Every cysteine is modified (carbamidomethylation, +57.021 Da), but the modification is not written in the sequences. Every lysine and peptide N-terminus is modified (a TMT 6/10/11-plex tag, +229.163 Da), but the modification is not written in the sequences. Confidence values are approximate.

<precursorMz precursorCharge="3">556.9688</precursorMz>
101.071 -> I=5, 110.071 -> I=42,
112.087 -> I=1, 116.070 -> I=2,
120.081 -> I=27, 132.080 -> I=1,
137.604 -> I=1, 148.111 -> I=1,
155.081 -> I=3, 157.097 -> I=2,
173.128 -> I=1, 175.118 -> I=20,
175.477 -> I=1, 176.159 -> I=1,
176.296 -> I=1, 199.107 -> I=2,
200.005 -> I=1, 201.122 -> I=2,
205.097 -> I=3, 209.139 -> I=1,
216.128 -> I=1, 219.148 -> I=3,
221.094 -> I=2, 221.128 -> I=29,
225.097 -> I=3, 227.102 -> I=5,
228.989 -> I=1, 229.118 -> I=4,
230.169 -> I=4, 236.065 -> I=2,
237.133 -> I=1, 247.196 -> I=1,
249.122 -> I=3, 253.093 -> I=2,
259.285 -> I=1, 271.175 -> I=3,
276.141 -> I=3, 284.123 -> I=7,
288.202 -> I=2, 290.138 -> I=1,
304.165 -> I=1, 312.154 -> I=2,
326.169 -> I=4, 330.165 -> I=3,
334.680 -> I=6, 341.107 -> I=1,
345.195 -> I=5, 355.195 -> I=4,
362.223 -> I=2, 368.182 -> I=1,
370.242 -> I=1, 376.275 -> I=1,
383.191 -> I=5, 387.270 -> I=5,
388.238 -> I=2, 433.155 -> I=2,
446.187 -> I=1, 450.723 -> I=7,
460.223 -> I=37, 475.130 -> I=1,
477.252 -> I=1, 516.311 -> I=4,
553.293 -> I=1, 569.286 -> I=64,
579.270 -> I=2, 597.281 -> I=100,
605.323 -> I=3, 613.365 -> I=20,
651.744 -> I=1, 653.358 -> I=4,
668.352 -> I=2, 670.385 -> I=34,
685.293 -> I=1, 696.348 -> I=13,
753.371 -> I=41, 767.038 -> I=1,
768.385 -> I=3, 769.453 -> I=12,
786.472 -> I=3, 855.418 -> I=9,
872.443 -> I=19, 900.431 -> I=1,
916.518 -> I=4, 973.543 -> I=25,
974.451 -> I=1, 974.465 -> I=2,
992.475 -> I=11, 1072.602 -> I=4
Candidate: DDHVGFVGPEVLR (0.99)
Formula: C72[13C]4H118N19[15N]O22
Theoretical neutral mass: 1667.8834 Da
Mass error: +0.7 ppm
Cleavages seen: 12 of 12
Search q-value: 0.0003
Protein: Uncharacterized protein (NEMVEDRAFT_v1g240817, A7RUP7)
Location: 207-219
Protein's organism: Nematostella vectensis
Observed mass: 1667.885 Da
Residues whose order the peaks leave open: none
What each peak is: [(597.281, "b3"), (569.286, "a3"), (110.071, "imm. H"), (753.371, "b5"), (460.223, "b2"), (670.385, "y6"), (120.081, "imm. F"), (973.543, "y9"), (175.118, "y1"), (613.365, "y5"), (872.443, "a6"), (696.348, "b4"), (769.453, "y7"), (284.123, "internal GPE"), (450.723, "b6^2"), (387.270, "y3"), (383.191, "internal VGPE"), (227.102, "internal PE"), (345.195, "b1"), (916.518, "y8"), (229.118, "internal EV"), (230.169, "cleaved tag"), (326.169, "internal PEV"), (653.358, "y6-17"), (516.311, "y4"), (1072.602, "y10"), (155.081, "internal GP"), (225.097, "internal DH-28"), (205.097, "internal GF"), (271.175, "y2-17"), (253.093, "internal DH"), (199.107, "internal PE-28"), (157.097, "internal VG"), (579.270, "b3-18"), (288.202, "y2"), (668.352, "a4"), (201.122, "internal EV-28"), (900.431, "b6"), (237.133, "internal HV"), (112.087, "imm. R-17"), (370.242, "y3-17"), (368.182, "b5-18^2"), (290.138, "b3-18^2"), (304.165, "internal VGF"), (209.139, "internal HV-28")]

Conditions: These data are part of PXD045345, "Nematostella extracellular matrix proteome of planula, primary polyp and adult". Sample origin: Nematostella vectensis. The sample: material: decellularized mesoglea (extracellular matrix). The digesting enzyme was trypsin. Data were collected on Q Exactive.